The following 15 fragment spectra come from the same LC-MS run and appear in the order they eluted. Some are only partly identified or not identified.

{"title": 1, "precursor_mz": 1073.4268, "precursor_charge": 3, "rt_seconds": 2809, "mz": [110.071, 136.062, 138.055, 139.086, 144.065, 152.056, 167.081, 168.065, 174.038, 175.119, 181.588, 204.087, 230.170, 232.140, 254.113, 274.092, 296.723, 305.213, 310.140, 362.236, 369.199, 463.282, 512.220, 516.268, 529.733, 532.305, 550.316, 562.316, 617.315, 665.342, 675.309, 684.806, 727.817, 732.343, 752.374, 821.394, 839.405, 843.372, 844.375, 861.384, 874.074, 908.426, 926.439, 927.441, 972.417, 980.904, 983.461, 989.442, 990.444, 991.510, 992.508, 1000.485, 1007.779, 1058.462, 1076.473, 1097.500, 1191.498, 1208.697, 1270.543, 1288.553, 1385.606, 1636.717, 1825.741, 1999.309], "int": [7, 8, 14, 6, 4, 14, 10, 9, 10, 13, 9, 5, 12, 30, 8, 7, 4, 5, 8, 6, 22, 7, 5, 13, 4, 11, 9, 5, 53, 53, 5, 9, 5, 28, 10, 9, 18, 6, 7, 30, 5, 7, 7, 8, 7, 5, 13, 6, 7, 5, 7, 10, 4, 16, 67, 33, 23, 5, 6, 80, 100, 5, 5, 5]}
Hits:
1) (tmtpro)-GTSDSSSGNVS(ph)EGDS(ph)PPDSQEDTFHGR via the M+2 peak | 99%
Theoretical neutral mass: 3215.2526 Da
Explained intensity: 79%
Peak identities: y1 +R = 175.119, y2 +G = 232.140, y3 +H = 369.199, y4 +F = 516.268, y5 +T = 617.315, y6 +D = 732.343, y7 +E = 861.384, y8 +Q = 989.442, y9 +S = 1076.473, y10 +D = 1191.498, y11 +P = 1288.553, y12 +P = 1385.606, b1 +(tmtpro)-G = 362.236, b2 +T = 463.282, b3 +S = 550.316, b4 +D = 665.342, b5 +S = 752.374, b6 +S = 839.405, b7 +S = 926.439, b8 +G = 983.461, b9 +N = 1097.500, y7-H2O = 843.372, y8-NH3 = 972.417, y9-H2O = 1058.462, y9-H2O^2+ = 529.733, y11-H2O = 1270.543, y13-H3PO4^2+ = 727.817, b3-H2O = 532.305, b6-H2O = 821.394, b7-H2O = 908.426, int PPD = 310.140, immonium H = 110.071, whole tag = 305.213, y7-H2O M+1 = 844.375, b7 M+1 = 927.441, y8 M+1 = 990.444

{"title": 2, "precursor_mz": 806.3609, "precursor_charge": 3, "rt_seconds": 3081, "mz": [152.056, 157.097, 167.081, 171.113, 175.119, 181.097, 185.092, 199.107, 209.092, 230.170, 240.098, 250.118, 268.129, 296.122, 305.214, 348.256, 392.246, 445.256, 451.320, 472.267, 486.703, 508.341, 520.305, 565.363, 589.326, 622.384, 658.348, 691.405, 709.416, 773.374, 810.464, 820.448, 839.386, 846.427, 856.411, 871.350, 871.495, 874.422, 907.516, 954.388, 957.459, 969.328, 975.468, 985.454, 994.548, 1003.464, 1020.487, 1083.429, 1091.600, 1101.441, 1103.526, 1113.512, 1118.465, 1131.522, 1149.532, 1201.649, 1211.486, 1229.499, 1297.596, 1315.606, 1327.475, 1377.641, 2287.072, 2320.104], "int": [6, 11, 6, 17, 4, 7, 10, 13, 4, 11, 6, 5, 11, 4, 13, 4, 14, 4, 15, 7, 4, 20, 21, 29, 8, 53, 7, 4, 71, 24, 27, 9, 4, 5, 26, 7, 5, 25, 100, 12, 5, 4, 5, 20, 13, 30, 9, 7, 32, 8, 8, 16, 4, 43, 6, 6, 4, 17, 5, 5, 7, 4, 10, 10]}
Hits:
1) (tmtpro)-SHS(ph)GN(deam)ISC(cam)MDFSSNGK(tmtpro) | 55%
Peak identities: y1 +K(tmtpro) = 451.320, y2 +G = 508.341, y3 +N = 622.384, y4 +S = 709.416, b1 +(tmtpro)-S = 392.246, y4-H2O = 691.405, whole tag = 305.214

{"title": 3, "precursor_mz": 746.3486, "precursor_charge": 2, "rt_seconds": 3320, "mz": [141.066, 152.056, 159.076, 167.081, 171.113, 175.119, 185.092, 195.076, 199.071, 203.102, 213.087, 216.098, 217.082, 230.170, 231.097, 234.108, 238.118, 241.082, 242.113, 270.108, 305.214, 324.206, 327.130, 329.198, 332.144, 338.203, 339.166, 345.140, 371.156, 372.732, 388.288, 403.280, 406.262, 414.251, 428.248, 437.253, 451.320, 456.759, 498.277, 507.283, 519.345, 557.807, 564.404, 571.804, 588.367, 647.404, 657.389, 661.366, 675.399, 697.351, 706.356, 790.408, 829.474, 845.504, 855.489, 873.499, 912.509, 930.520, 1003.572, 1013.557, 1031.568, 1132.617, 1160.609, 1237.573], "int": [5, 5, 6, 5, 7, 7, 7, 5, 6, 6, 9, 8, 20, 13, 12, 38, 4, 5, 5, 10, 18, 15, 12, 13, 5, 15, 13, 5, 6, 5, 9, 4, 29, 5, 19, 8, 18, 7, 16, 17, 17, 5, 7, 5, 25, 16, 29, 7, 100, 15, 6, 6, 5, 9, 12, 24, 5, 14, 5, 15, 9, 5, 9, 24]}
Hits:
1) (tmtpro)-TLS(ph)SPTGTETN | 45%
2) (tmtpro)-TLSS(ph)PTGTETN | 35%
Too few site-determining ions to place the modification firmly.
Peak identities (top candidate): y2 +TN = 234.108, b1 +(tmtpro)-T = 406.262, b2 +L = 519.345, y2-H2O = 216.098, y2-NH3 = 217.082, y3-H2O = 345.140, b3-H3PO4 = 588.367, b4-H3PO4 = 675.399, b6-H3PO4 = 873.499, b7-H3PO4 = 930.520, b8-H3PO4 = 1031.568, b9-H3PO4 = 1160.609, precursor-H3PO4^2+ = 697.351, int TET = 332.144, whole tag = 305.214

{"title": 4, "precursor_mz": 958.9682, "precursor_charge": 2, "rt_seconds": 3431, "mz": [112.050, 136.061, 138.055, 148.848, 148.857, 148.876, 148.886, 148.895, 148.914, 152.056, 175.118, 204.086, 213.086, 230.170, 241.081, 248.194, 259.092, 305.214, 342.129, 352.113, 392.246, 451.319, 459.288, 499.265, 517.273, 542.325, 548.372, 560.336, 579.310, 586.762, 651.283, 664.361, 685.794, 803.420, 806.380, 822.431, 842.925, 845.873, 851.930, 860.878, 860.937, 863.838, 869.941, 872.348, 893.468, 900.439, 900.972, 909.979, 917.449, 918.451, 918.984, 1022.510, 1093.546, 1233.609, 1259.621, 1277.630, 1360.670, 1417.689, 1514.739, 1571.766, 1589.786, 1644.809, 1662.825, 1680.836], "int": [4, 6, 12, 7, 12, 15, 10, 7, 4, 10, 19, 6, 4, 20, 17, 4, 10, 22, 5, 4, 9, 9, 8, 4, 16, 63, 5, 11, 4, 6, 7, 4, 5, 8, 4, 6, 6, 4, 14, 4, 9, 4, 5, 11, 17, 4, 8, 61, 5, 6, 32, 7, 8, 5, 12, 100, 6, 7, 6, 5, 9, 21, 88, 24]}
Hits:
1) (tmtpro)-PGT(ph)PSAEAASTSSTLR | 98%
Theoretical neutral mass: 1915.9213 Da
Explained intensity: 40%
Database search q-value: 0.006
Peak identities: y1 +R = 175.118, y6 = 664.361, y8 +AS = 822.431, y9 +A = 893.468, y10 +E = 1022.510, y11 +A = 1093.546, y13 +PS = 1277.630, b2 +(tmtpro)-PG = 459.288, y13-H2O = 1259.621, y14-H3PO4 = 1360.670, y15-H3PO4 = 1417.689, b3-H3PO4 = 542.325, b5-H2O = 806.380, precursor-H3PO4^2+ = 909.979, whole tag = 305.214

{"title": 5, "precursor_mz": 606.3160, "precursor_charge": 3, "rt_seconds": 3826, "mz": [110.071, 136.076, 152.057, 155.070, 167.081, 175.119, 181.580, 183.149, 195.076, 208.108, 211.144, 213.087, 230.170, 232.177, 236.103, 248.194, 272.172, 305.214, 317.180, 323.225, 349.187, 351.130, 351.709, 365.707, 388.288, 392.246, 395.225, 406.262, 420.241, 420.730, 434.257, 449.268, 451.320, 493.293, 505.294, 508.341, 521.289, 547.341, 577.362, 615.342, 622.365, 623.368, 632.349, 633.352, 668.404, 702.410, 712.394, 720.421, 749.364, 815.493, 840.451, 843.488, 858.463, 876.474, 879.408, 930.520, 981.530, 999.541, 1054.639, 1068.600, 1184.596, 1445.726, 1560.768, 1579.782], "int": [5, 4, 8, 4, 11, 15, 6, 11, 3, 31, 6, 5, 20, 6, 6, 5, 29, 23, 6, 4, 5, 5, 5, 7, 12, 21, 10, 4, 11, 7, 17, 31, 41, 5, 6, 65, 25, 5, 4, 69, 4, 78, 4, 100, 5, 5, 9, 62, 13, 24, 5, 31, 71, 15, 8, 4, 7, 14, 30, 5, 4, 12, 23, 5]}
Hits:
1) (tmtpro)-SGPSPLSS(ph)PN(deam)GK(tmtpro) | 90%
Theoretical neutral mass: 1815.9265 Da
Explained intensity: 57%
Peak identities: y1 +K(tmtpro) = 451.320, y2 +G = 508.341, y3 +N(deam) = 623.368, y4 +P = 720.421, y8 = 1184.596, b1 +(tmtpro)-S = 392.246, b2 +G = 449.268, b4 +PS = 633.352, b6 +PL = 843.488, b7 +S = 930.520, y4-H2O = 702.410, y5-H3PO4^2+ = 395.225, y6-H3PO4 = 876.474, b4-H2O = 615.342, b5-H2O = 712.394, b8-H3PO4 = 999.541, a6 = 815.493, int PL-CO = 183.149, int PL = 211.144, int PN(deam) = 213.087, whole tag = 305.214

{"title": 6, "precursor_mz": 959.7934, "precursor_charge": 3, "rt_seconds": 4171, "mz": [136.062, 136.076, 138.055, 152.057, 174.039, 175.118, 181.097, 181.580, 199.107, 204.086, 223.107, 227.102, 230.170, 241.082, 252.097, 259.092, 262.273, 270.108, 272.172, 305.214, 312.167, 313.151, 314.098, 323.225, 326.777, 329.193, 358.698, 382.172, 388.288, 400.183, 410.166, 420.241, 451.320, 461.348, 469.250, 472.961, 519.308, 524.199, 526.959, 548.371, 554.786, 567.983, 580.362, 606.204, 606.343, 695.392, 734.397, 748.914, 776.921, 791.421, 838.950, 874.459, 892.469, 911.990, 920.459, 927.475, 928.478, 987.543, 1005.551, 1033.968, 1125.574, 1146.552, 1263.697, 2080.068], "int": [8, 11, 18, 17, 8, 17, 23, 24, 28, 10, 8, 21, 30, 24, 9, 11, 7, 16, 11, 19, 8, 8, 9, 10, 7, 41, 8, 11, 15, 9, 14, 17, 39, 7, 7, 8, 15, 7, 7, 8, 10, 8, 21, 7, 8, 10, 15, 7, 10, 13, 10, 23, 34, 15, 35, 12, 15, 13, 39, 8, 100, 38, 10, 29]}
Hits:
1) (tmtpro)-DVSQGTLPSSGAVEPEPEPQGT(ph)PGR via the M+1 peak | 99%
Theoretical neutral mass: 2875.3562 Da
Explained intensity: 33%
Peak identities: y1 +R = 175.118, y3 +PG = 329.193, b1 +(tmtpro)-D = 420.241, b2 +V = 519.308, b3 +S = 606.343, b4 +Q = 734.397, b5 +G = 791.421, b6 +T = 892.469, b7 +L = 1005.551, y3-NH3 = 312.167, y5-H3PO4 = 469.250, y9-H3PO4 = 920.459, y11-H3PO4 = 1146.552, b6-H2O = 874.459, b7-H2O = 987.543, int PSSGA = 400.183, whole tag = 305.214

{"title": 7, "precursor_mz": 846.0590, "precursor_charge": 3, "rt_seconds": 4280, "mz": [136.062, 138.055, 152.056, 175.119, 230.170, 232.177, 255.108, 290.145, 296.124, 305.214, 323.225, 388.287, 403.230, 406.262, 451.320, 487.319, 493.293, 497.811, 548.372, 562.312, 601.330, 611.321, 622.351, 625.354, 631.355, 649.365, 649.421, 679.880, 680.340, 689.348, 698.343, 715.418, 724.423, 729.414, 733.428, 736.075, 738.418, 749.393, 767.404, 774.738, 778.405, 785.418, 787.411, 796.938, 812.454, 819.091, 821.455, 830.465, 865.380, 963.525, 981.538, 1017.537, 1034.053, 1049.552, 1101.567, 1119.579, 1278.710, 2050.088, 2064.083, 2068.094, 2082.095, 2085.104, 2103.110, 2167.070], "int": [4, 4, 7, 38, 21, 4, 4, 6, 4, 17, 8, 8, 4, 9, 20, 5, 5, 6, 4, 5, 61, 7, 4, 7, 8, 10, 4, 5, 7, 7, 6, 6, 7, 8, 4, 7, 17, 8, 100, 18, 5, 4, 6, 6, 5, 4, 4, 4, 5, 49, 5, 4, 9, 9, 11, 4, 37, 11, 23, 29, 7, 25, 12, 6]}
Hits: unassigned

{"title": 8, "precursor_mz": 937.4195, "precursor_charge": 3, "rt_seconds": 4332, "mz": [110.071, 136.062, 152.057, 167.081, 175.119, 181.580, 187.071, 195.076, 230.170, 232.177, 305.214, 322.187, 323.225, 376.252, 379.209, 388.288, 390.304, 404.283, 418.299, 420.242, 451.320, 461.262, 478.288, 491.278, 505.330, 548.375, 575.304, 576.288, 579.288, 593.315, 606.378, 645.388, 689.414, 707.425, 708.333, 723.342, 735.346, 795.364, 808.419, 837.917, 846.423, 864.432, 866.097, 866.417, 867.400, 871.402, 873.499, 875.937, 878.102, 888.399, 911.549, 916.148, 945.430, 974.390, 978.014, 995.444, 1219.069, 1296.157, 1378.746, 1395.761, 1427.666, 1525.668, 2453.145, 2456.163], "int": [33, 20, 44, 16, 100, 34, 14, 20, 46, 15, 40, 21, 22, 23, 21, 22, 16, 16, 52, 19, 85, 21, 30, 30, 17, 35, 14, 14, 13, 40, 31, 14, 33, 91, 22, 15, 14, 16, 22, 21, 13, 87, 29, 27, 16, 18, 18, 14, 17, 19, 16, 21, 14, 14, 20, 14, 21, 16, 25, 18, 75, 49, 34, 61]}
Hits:
1) (tmtpro)-LSTTPS(ph)PTN(deam)S(ph)LHEDGVDDFRR via the M+1 peak | 90%
Theoretical neutral mass: 2808.2329 Da
Explained intensity: 40%
Peak identities: y1 +R = 175.119, y3 +FR = 478.288, y4 +D = 593.315, y7 +GVD = 864.432, b1 +(tmtpro)-L = 418.299, b2 +S = 505.330, b3 +T = 606.378, b4 +T = 707.425, y3-NH3 = 461.262, y4-H2O = 575.304, y4-NH3 = 576.288, y7-H2O = 846.423, y12-H3PO4 = 1427.666, b4-H2O = 689.414, b6-H3PO4 = 873.499, a1 = 390.304, immonium H = 110.071, whole tag = 305.214

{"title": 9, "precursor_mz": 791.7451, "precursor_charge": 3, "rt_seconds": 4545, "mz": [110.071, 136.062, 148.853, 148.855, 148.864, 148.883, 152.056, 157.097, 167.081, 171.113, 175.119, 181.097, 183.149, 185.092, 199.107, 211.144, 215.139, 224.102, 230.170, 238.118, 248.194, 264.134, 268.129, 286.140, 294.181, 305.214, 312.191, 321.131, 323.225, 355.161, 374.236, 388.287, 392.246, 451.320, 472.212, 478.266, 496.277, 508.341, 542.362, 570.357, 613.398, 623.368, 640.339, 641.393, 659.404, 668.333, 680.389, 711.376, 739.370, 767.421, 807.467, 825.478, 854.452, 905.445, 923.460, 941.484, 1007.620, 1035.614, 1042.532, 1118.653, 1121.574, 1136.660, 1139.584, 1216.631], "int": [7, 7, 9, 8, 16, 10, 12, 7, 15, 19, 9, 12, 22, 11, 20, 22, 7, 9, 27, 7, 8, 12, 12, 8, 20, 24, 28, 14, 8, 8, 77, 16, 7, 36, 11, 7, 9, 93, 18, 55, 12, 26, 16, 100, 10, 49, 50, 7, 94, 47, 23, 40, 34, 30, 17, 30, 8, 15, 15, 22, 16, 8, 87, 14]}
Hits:
1) (tmtpro)-S(ph)PVAPSPLTPTSSSGDGK(tmtpro) | 99%
Theoretical neutral mass: 2372.2122 Da
Explained intensity: 74%
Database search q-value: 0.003
Peak identities: y1 +K(tmtpro) = 451.320, y2 +G = 508.341, y3 +D = 623.368, y3^2+ = 312.191, y4 +G = 680.389, y5 +S = 767.421, y6 +S = 854.452, y7 +S = 941.484, y8 +T = 1042.532, y9 +P = 1139.584, b1 +(tmtpro)-S(ph) = 472.212, b3 +PV = 668.333, b4 +A = 739.370, b6 +PS = 923.460, y9-H2O = 1121.574, b3-H3PO4 = 570.357, b4-H3PO4 = 641.393, b6-H3PO4 = 825.478, b6-H2O = 905.445, b8-H3PO4 = 1035.614, b9-H3PO4 = 1136.660, b9-H2O = 1216.631, a3 = 640.339, a4 = 711.376, int PS-CO = 157.097, int PS-H2O = 167.081, int VA = 171.113, int TP-H2O = 181.097, int PL-CO = 183.149, int PS = 185.092, int TP = 199.107, int PL = 211.144, int LT = 215.139, int PTS-H2O = 268.129, int PTS = 286.140, int PSPLT = 496.277, whole tag = 305.214

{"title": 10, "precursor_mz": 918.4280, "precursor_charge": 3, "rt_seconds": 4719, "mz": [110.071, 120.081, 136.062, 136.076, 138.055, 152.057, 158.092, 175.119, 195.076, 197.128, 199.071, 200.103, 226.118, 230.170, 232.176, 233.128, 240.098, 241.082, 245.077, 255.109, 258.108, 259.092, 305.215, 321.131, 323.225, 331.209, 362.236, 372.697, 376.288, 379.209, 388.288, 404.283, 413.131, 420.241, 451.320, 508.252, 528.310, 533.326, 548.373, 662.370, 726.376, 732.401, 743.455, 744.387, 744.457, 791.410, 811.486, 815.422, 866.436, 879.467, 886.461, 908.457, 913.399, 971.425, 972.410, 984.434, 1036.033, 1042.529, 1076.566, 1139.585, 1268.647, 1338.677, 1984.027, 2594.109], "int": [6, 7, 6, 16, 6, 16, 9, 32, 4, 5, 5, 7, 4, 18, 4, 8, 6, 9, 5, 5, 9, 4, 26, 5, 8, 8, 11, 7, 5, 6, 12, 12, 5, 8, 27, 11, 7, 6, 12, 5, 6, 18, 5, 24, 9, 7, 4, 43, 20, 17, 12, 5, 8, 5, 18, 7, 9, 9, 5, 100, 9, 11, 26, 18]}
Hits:
1) (tmtpro)-GPS(ph)SEAAQEGDAQPYFSQSVGVR via the M+2 peak | 70%
2) (tmtpro)-GPSS(ph)EAAQEGDAQPYFSQSVGVR via the M+2 peak | 25%
Too few site-determining ions to place the modification firmly.
Peak identities (top candidate): y1 +R = 175.119, y3 +GV = 331.209, y7 = 732.401, y8 +F = 879.467, y9 +Y = 1042.529, y10 +P = 1139.585, y12 +AQ = 1338.677, b1 +(tmtpro)-G = 362.236, b6 = 913.399, b7 +A = 984.434, y1-NH3 = 158.092, b3-H3PO4 = 528.310, b5-H3PO4 = 744.387, b6-H3PO4 = 815.422, b7-H3PO4 = 886.461, int AQ = 200.103, int QP = 226.118, int QE-H2O = 240.098, int QE = 258.108, immonium F = 120.081, immonium Y = 136.076, whole tag = 305.215

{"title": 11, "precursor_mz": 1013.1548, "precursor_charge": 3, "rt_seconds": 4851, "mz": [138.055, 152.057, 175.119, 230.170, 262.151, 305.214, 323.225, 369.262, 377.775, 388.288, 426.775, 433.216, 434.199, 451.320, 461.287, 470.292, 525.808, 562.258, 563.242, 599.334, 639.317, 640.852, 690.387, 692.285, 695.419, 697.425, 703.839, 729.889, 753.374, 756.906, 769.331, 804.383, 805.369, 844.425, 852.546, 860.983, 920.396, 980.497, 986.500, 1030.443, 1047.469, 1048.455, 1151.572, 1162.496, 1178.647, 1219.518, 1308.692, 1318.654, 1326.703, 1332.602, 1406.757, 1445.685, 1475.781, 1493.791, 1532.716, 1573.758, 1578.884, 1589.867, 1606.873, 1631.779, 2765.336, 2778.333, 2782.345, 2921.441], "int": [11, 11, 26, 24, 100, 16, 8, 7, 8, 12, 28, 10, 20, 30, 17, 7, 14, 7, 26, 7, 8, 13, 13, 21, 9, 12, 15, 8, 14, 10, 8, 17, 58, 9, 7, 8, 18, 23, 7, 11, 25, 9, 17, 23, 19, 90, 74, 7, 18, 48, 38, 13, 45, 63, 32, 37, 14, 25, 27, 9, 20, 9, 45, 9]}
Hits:
1) (tmtpro)-K(tmtpro)DSEEEVS(ph)LLGNQDIEEGN(deam)SR | 90%
Theoretical neutral mass: 3036.4422 Da
Explained intensity: 50%
Peak identities: y1 +R = 175.119, y2 +S = 262.151, y4 +GN(deam) = 434.199, y5 +E = 563.242, y6 +E = 692.285, y7 +I = 805.369, y8 +D = 920.396, y9 +Q = 1048.455, y10 +N = 1162.496, y11 +G = 1219.518, y12 +L = 1332.602, y13 +L = 1445.685, b1^2+ +(tmtpro)-K(tmtpro) = 369.262, b2 +D = 852.546, b2^2+ = 426.775, b3^2+ +S = 470.292, b5^2+ +EE = 599.334, b6 +E = 1326.703, y9-H2O = 1030.443, b3-H2O^2+ = 461.287, b4-H2O^2+ = 525.808, b6-H2O = 1308.692, b9-H2O^2+ = 844.425, b10-H3PO4^2+ = 860.983, b12-H2O^2+ = 986.500, precursor-H3PO4^3+ = 980.497, whole tag = 305.214

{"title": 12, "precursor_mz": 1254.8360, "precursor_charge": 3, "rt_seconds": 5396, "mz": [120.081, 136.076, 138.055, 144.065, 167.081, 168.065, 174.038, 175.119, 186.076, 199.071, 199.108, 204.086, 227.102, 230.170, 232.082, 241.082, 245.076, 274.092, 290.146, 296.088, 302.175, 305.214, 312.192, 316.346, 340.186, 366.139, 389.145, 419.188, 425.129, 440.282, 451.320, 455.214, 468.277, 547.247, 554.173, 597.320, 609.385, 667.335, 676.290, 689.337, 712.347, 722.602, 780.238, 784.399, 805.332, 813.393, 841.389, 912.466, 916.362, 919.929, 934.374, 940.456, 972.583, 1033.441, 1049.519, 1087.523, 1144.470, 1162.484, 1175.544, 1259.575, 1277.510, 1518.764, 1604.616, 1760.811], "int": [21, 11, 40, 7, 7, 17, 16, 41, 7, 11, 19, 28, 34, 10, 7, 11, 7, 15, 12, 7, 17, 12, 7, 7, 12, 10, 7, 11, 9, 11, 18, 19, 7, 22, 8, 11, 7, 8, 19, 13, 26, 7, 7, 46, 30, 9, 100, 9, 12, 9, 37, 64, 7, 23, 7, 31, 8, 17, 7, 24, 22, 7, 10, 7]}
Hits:
1) (tmtpro)-YEDEVFGDSEPELDEES(ph)EDEVEEEQEDR via the M+2 peak | 65%
2) (tmtpro)-YEDEVFGDS(ph)EPELDEESEDEVEEEQEDR via the M+2 peak | 35%
Too few site-determining ions to place the modification firmly.
Peak identities (top candidate): y1 +R = 175.119, y2 +D = 290.146, y3 +E = 419.188, y4 +Q = 547.247, y5 +E = 676.290, y6 +E = 805.332, y7 +E = 934.374, y8 +V = 1033.441, y9 +E = 1162.484, y10 +D = 1277.510, b1 +(tmtpro)-Y = 468.277, b2 +E = 597.320, b3 +D = 712.347, b4 +E = 841.389, b5 +V = 940.456, b6 +F = 1087.523, b8 +GD = 1259.575, y7-H2O = 916.362, y9-H2O = 1144.470, y13-H3PO4 = 1604.616, a1 = 440.282, a4 = 813.393, a5 = 912.466, int EP-CO = 199.108, int EP = 227.102, int ED = 245.076, int PEL = 340.186, int PELD = 455.214, immonium F = 120.081, immonium Y = 136.076, whole tag = 305.214

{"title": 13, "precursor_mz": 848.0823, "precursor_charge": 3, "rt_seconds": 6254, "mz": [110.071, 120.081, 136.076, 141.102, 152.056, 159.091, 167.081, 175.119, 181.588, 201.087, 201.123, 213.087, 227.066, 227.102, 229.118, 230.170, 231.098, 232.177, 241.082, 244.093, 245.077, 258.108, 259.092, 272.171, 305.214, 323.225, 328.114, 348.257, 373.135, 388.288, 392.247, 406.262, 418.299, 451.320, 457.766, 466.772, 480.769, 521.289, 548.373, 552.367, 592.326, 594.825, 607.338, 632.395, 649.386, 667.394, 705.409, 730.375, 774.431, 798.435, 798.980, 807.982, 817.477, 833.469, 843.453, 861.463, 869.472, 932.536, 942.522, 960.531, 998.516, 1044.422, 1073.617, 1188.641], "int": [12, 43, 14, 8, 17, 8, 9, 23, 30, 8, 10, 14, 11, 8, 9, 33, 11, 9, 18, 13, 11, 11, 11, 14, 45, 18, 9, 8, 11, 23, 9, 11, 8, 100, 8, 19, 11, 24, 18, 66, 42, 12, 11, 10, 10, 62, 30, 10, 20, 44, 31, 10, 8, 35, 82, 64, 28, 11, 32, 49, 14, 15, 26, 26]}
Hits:
1) (tmtpro)-SEALS(ph)SVLDQEEAMDTK(tmtpro) via the M+1 peak | 75%
2) (tmtpro)-SEALSS(ph)VLDQEEAMDTK(tmtpro) via the M+1 peak | 25%
Too few site-determining ions to place the modification firmly.
Peak identities (top candidate): y1 +K(tmtpro) = 451.320, y2 +T = 552.367, y3 +D = 667.394, y4 +M = 798.435, y5 +A = 869.472, y6 +E = 998.516, b1 +(tmtpro)-S = 392.247, b2 +E = 521.289, b3 +A = 592.326, b4 +L = 705.409, y3-H2O = 649.386, b5-H3PO4 = 774.431, b6-H3PO4 = 861.463, b7-H3PO4 = 960.531, b8-H3PO4 = 1073.617, b9-H3PO4 = 1188.641, int EA = 201.087, int LD-CO = 201.123, int LD = 229.118, int EE-CO = 231.098, int EE-H2O = 241.082, int DQ = 244.093, int QE = 258.108, int EE = 259.092, int DQE = 373.135, whole tag = 305.214

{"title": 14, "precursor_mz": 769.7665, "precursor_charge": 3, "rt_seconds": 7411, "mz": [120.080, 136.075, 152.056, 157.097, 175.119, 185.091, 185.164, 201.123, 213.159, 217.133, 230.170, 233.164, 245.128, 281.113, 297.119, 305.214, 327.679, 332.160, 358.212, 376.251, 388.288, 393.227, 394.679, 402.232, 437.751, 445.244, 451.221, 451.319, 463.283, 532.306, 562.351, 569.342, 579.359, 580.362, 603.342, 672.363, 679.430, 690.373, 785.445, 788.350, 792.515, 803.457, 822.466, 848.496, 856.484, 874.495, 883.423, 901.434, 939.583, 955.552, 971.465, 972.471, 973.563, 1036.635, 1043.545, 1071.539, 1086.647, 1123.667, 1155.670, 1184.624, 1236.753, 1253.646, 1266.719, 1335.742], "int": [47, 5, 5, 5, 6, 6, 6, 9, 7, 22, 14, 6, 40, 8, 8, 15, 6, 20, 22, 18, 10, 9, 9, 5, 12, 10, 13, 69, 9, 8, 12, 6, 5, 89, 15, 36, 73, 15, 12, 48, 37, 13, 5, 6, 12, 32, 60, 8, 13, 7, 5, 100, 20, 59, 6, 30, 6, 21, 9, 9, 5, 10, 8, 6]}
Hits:
1) (tmtpro)-ASSC(triox)SLAVISPFLVEK(tmtpro) | 90%
Theoretical neutral mass: 2306.2689 Da
Explained intensity: 63%
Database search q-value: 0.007
Peak identities: y1 +K(tmtpro) = 451.319, y2 +E = 580.362, y3 +V = 679.430, y4 +L = 792.515, y5 +F = 939.583, y6 +P = 1036.635, y7 +S = 1123.667, y8 +I = 1236.753, b1 +(tmtpro)-A = 376.251, b2 +S = 463.283, b7 = 972.471, b8 +V = 1071.539, b9 +I = 1184.624, y2-H2O = 562.351, b3-H2O = 532.306, b10-H2O = 1253.646, int SP-CO = 157.097, int SP = 185.091, int VI-CO = 185.164, int SL = 201.123, int VI = 213.159, int PF-CO = 217.133, int PF = 245.128, int SPF = 332.160, int PFL = 358.212, int ISPF = 445.244, immonium F = 120.080, whole tag = 305.214

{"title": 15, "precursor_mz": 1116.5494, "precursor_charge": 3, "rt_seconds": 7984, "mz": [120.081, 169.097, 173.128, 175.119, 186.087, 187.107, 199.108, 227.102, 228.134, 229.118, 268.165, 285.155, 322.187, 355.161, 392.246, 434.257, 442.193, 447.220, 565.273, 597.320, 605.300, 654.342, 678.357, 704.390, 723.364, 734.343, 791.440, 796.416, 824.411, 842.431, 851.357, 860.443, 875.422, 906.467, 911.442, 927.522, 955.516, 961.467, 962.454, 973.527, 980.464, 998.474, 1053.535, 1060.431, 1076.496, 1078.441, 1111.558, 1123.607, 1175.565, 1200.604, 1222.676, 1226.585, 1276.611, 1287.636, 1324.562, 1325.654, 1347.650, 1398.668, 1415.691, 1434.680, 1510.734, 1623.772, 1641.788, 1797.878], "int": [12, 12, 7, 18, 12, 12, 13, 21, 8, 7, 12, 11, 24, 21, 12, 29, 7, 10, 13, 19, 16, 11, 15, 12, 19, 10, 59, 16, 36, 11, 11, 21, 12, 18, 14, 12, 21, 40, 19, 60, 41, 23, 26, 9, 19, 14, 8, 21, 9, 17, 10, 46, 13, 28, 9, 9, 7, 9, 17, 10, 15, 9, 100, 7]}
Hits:
1) (tmtpro)-SPSQS(ph)SLPAVVVETFSATVN(deam)GAVEGSAGTGR | 90%
Theoretical neutral mass: 3346.6255 Da
Explained intensity: 23%
Peak identities: y1 +R = 175.119, y7 = 605.300, y8 +E = 734.343, y11 +GAV = 961.467, y12 +N(deam) = 1076.496, y13 +V = 1175.565, y14 +T = 1276.611, y15 +A = 1347.650, y16 +S = 1434.680, b1 +(tmtpro)-S = 392.246, b4 +PSQ = 704.390, b6-H3PO4 = 860.443, b7-H3PO4 = 973.527, int GAV = 228.134, int PAV = 268.165, immonium F = 120.081

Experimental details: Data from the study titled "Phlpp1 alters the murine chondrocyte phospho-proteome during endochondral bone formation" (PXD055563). The sample is from Mus musculus. Sample details: material: chondrocytes; extract: phosphopeptide enriched (Fe-NTA); fraction: 09. The enzyme used for digestion was trypsin. Mass spectrometer: Orbitrap Fusion Lumos.